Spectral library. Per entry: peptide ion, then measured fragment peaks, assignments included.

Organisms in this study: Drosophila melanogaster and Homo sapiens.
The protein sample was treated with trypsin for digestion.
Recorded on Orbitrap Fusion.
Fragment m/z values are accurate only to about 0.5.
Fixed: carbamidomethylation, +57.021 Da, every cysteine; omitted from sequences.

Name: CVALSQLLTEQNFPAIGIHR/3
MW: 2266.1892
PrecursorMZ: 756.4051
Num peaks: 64
120.1 16 immonium F
129.1 6
133.0 9 a1
141.1 10
169.1 11
175.1 15 y1
185.1 7
187.1 12
199.2 5
215.1 16
216.1 12
227.1 6
231.1 5
232.1 97 a2
233.1 13
234.1 6
243.1 7
260.1 43 b2
312.2 15 y2
329.1 14
331.1 49 b3
332.1 7
344.1 6
359.1 6
382.3 21 y7++
416.2 5 a4
425.2 6 y3
442.2 7
443.4 5
444.2 7 b4
482.3 33 y4
483.3 8 y4 13C
485.3 7
513.2 9 b5-H2O or y9++
568.3 6
595.3 14 y5
641.4 5
659.2 6 b6
666.3 9 y6
683.3 5
692.4 6
746.3 5 y7-NH3
748.5 8 y13++
763.3 100 y7
764.3 38 y7 13C
765.3 7
772.3 10 b7
860.1 6
910.4 20 y8
911.4 11 y8 13C
912.7 22 y16++
913.6 7
928.4 9
968.6 9
969.5 9
995.8 7
996.5 8
1004.7 30 y18++
1005.7 9
1024.4 18 y9
1025.4 11 y9 13C
1135.4 6
1152.5 11 y10
1153.5 9 y10 13C
Confidence in the match: 0.99

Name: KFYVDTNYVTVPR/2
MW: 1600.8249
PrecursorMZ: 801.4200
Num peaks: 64
120.1 10 immonium F
129.1 100
130.1 7
136.0 9 immonium Y
175.1 8 y1
183.1 6
230.1 5
231.2 14
232.1 4
235.1 8
247.1 12
248.1 7
251.1 6
255.1 7 y2-NH3
258.1 11 b2-H2O
259.1 8
272.1 36 y2
276.2 25 b2
283.1 9
294.2 8
311.1 11
371.2 11 y3
393.1 5
409.2 5
410.1 4
411.2 7 a3
421.2 16 b3-H2O
422.2 7
439.2 14 b3
440.2 4 b3 13C
472.2 22 y4
473.2 5 y4 13C
478.2 5
493.1 4
508.2 5
510.2 13 a4
511.2 4
538.2 15 b4
539.2 5 b4 13C
556.2 5
571.3 18 y5
619.9 5
653.2 14 b5
734.3 18 y6
735.3 5 y6 13C
775.3 5
783.5 5
784.3 9
792.4 24 parent-H2O++
793.3 8
848.3 21 y7
849.3 7 y7 13C
900.5 5
949.4 50 y8
950.4 19 y8 13C
1058.4 7
1064.4 77 y9
1065.4 37 y9 13C
1163.5 47 y10
1164.4 22 y10 13C
1326.5 23 y11
1327.5 15 y11 13C
1473.6 9 y12
1474.6 8 y12 13C
Confidence in the match: 0.99

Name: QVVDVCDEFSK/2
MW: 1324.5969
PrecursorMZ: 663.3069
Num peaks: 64
120.1 71 immonium F
129.1 93 y1-H2O
130.1 44
136.1 47
147.1 53 y1
155.1 20
159.1 31
173.1 17
175.1 32
182.1 17
183.1 39
185.1 29
187.1 22
199.2 26
200.2 47 a2
201.2 22
210.1 18 b2-H2O
211.1 19 b2-NH3
215.1 30
216.1 21
227.1 21
228.1 37 b2
234.1 34 y2
240.1 18
243.1 26
244.1 18
246.1 22
258.1 18
260.1 20
262.1 25
273.1 20
301.1 21
381.2 19 y3
496.1 18
510.3 18 y4
513.3 25 a5
524.2 31 b5-NH3
556.3 17
557.4 17
572.3 20
578.1 17
588.3 20
597.3 21
598.2 24
607.1 20
622.2 18
623.4 30
650.2 17
654.3 100 parent-H2O++
655.3 18
657.4 26
785.3 48 y6
786.2 19 y6 13C
835.1 37
880.4 19
884.2 17 y7
885.4 19
898.3 20
965.4 17
999.3 38 y8
1000.3 19 y8 13C
1084.5 26
1098.4 37 y9
1099.4 17 y9 13C
Confidence in the match: 0.99